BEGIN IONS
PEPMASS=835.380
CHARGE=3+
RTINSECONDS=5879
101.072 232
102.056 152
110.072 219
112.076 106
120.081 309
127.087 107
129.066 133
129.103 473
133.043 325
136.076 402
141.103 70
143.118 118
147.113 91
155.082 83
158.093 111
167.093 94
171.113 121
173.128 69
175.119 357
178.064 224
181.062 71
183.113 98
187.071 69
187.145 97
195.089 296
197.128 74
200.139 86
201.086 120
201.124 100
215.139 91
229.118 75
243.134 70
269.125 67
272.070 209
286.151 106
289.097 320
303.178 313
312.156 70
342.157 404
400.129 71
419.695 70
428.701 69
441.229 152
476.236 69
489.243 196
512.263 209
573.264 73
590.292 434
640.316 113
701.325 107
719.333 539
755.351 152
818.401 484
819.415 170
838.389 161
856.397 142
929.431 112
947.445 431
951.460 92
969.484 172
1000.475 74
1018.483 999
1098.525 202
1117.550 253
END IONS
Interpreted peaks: [(175.119, "y1"), (303.178, "y2"), (489.243, "y4"), (590.292, "y5"), (719.333, "y6"), (818.401, "y7"), (947.445, "y8"), (1018.483, "y9"), (1117.550, "y10"), (195.089, "b2"), (342.157, "b3"), (441.229, "b4"), (512.263, "b5"), (640.316, "b6"), (755.351, "b7"), (856.397, "b8"), (428.701, "b8²⁺"), (969.484, "b9"), (1098.525, "b10"), (158.093, "y1-NH3"), (286.151, "y2-NH3"), (573.264, "y5-NH3"), (701.325, "y6-H2O"), (929.431, "y8-H2O"), (1000.475, "y9-H2O"), (838.389, "b8-H2O"), (419.695, "b8-H2O²⁺"), (476.236, "b9-H2O²⁺"), (167.093, "a2"), (143.118, "internal VA-CO"), (171.113, "internal VA"), (187.071, "internal GE"), (187.145, "internal TL-CO"), (197.128, "internal TL-H2O"), (201.086, "internal AE"), (201.124, "internal Q[Deamidated]V-CO"), (215.139, "internal TL"), (229.118, "internal Q[Deamidated]V"), (243.134, "internal LE"), (101.072, "immonium Q"), (102.056, "immonium E"), (110.072, "immonium H"), (120.081, "immonium F"), (133.043, "immonium C(cam)")]
Match: GHFVAQDTLEC[Carbamidomethyl]Q[Deamidated]VAEVETGEQR, 70%; GHFVAQDTLEC[Carbamidomethyl]QVAEVETGEQR isolated at M+1, 30%
The extra dalton could be deamidation or an isotope peak.
Protein's organism: Homo sapiens | Neutral mass: 2503.118 Da

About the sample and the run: The sample was sourced from Homo sapiens. Sample details: material: peripheral blood mononuclear cells; treatment: inflammatory stimulation; extract: nuclear proteins; method: Q Exactive LC-MS/MS. For digestion, trypsin was used. The fragmentation method was HCD.